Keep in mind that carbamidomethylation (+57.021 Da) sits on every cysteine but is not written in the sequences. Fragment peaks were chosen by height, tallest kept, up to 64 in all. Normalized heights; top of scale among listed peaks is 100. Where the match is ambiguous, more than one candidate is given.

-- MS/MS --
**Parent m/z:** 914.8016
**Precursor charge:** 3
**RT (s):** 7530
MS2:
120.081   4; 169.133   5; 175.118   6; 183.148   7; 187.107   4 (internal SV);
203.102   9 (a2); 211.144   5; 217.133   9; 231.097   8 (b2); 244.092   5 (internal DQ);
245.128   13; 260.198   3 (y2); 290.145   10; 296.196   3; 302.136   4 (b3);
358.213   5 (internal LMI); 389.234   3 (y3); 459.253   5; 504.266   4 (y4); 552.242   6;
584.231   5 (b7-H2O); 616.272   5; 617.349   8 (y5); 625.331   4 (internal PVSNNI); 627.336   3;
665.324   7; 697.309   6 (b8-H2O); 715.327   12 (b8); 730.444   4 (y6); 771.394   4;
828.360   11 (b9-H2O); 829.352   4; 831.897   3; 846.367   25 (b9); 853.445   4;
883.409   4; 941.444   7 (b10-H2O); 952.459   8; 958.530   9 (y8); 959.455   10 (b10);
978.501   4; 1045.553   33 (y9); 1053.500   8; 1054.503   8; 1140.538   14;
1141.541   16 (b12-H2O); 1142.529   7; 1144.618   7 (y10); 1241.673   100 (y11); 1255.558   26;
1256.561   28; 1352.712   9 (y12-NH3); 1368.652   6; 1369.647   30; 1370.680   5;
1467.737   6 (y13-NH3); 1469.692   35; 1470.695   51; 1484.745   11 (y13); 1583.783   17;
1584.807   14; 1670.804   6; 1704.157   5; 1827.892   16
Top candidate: TEAGGDALMILSVDQPVSNNIIDELK
Assignment confidence: secure, 99%
Chemical formula: C117H196N30O43S | Theoretical neutral mass: 2741.3793 Da | Precursor mass error: +1.3 ppm | Matched intensity: 45% | Bond coverage: 15 of 25 | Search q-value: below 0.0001 | Order not fixed by the main ion series: T1-E2, G4-L8, L11-V13, D14-Q15, L25-K26

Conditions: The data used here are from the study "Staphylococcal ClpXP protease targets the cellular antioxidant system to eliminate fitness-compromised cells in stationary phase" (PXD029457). Biological source: Staphylococcus aureus. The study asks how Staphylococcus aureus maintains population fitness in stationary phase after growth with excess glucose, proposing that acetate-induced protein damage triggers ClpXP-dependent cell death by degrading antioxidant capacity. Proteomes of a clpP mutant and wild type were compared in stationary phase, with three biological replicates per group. Protease: trypsin. MS used: Orbitrap Fusion Lumos.